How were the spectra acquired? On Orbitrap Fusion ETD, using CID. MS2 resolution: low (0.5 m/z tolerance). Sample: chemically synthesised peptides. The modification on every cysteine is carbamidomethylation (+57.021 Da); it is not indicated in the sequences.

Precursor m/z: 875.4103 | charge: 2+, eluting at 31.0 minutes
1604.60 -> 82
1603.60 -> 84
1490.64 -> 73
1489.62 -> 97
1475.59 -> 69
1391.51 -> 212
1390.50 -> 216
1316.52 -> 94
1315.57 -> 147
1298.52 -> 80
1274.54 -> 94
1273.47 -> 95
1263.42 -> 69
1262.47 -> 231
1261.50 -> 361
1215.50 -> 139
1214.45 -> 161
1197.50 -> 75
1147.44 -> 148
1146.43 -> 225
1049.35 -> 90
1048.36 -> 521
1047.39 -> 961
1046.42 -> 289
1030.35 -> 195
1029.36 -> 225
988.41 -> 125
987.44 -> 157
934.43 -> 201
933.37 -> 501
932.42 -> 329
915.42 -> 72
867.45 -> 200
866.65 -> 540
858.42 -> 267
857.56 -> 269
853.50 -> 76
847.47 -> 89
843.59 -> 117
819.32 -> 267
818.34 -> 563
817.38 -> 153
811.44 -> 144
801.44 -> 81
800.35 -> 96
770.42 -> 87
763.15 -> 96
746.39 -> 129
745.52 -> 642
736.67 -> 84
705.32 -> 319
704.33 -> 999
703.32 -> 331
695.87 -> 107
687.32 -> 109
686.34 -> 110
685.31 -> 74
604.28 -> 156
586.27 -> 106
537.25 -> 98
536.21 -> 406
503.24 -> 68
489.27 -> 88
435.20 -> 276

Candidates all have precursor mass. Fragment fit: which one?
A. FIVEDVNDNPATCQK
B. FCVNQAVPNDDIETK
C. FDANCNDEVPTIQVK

A. Count the b and y ions that match: 23 for A, 4 for B and 4 for C.

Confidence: 0.99
Assignments: 435.20: y3, 489.27: b4, 536.21: y4, 537.25: y4+i, 586.27: b5-H2O, 604.28: b5, 685.31: b6-H2O, 686.34: y6-H2O or b6-NH3, 695.87: y12(2+), 703.32: b6, 704.33: y6, 705.32: y6+i, 745.52: y13(2+), 800.35: b7-NH3 or y7-H2O, 817.38: b7, 818.34: y7, 819.32: y7+i, 866.65: precursor-H2O(2+), 932.42: b8, 933.37: y8, 934.43: y8+i, 1029.36: y9-H2O or b9-NH3, 1046.42: b9, 1047.39: y9, 1048.36: y9+i, 1146.43: y10, 1147.44: y10+i, 1197.50: b11-NH3, 1214.45: b11, 1215.50: b11+i, 1261.50: y11, 1262.47: y11+i, 1298.52: b12-NH3, 1315.57: b12, 1316.52: b12+i, 1390.50: y12, 1391.51: y12+i, 1475.59: b13, 1489.62: y13, 1490.64: y13+i, 1603.60: b14, 1604.60: b14+i